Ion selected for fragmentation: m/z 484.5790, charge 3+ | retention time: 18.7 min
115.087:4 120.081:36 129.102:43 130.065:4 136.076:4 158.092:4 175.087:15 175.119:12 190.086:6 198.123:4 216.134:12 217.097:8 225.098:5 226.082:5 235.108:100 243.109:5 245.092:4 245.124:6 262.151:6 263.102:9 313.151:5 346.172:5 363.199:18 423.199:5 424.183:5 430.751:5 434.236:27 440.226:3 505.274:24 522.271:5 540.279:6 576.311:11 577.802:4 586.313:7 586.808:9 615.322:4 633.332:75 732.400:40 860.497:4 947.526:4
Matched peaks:
y1 +R: 175.119
y2 +S: 262.151
y3 +T: 363.199
y4 +A: 434.236
y5 +A: 505.274
y6 +A: 576.311
y7 +G: 633.332
y8 +V: 732.400
y9 +K: 860.497
y9²⁺: 430.751
y10 +S: 947.526
b2 +DF: 263.102
y1-NH3: 158.092
y2-NH3: 245.124
y3-NH3: 346.172
y7-H2O: 615.322
y12-H2O²⁺: 586.313
y12-NH3²⁺: 586.808
b2-H2O: 245.092
a2: 235.108
internal SK-H2O: 198.123
internal SK: 216.134
internal QN: 243.109
immonium F: 120.081
Sequences that fit: {"DFQNSKVGAAATSR": 0.99}
Modifications: none | Chemical formula: C60H98N20O22 | Error: -0.9 ppm | Neutral mass: 1450.715 Da

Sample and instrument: Experimental condition: run type: standard. Fragmentation was done with HCD. Origin: chemical peptide synthesis.